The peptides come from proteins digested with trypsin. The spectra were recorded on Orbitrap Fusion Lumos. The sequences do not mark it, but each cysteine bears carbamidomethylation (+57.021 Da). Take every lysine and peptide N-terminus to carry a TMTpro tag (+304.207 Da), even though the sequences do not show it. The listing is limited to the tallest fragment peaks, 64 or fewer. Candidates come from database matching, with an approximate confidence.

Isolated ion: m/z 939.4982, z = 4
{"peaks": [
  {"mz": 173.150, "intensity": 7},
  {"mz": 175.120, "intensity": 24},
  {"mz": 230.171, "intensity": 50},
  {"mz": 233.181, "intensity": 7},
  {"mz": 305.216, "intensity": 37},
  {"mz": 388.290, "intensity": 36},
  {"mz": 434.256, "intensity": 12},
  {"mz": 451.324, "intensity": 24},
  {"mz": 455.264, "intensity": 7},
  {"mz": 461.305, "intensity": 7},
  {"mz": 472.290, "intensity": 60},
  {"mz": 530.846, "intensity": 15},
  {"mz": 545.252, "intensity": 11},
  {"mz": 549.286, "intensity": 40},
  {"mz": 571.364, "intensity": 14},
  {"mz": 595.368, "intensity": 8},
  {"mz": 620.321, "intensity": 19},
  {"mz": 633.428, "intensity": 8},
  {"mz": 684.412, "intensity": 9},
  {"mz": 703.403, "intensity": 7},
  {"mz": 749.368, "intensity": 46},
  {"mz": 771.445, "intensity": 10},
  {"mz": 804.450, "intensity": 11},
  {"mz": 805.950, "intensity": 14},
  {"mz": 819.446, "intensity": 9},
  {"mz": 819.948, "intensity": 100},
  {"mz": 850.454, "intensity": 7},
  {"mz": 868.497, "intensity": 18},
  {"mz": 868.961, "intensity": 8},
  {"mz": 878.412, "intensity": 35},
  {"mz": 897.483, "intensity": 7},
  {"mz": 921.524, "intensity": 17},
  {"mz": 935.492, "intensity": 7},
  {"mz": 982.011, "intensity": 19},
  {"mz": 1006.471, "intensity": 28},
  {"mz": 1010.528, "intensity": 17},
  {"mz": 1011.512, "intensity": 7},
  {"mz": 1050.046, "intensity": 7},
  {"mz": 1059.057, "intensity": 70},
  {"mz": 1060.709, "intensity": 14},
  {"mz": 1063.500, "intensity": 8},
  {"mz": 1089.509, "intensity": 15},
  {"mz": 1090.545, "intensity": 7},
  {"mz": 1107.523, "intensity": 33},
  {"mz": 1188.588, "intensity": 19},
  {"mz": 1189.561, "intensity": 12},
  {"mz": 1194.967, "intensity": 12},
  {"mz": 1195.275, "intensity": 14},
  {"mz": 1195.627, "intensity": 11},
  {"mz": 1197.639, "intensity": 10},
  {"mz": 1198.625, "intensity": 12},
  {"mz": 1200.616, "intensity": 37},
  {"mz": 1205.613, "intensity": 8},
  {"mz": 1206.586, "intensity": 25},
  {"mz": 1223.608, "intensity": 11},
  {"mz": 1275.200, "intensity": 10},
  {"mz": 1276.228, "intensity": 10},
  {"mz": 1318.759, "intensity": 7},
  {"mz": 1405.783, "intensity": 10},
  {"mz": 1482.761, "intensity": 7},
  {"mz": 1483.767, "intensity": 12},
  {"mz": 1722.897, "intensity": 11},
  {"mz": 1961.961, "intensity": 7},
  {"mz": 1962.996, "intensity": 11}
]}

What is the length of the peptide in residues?
Number of residues: 26.

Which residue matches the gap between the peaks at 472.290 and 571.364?
The spacing comes out at 99.074. That corresponds to valine (V), residue mass 99.068.

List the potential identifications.
1. EDAEEQTVKPGPEEAMSEEGKVPLSR | confident

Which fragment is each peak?
175.12 (y1), 305.22 (whole tag), 434.26 (b1), 455.26 (y4-NH3), 472.29 (y4), 530.85 (y7 2+), 549.29 (b2), 571.36 (y5), 595.37 (y8 2+), 620.32 (b3), 633.43 (int TVK), 703.40 (y10 2+), 749.37 (b4), 804.45 (y12 2+), 819.95 (b9 2+), 850.45 (y18 3+), 868.96 (y13 2+), 878.41 (b5), 982.01 (y15 2+), 1006.47 (b6), 1010.53 (y16 2+), 1050.05 (y17-H2O 2+), 1059.06 (y17 2+), 1089.51 (b7-H2O), 1107.52 (b7), 1188.59 (b8-H2O), 1189.56 (b8-NH3), 1206.59 (b8), 1275.20 (y18 2+), 1318.76 (y9), 1405.78 (y10), 1963.00 (y15)

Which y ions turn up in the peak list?
y1, y4, y5, y7, y8, y9, y10, y12, y13, y15, y16, y17 and y18.

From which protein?
Microtubule-associated protein 1A (Map1a, Q9QYR6), residues 1036 to 1061.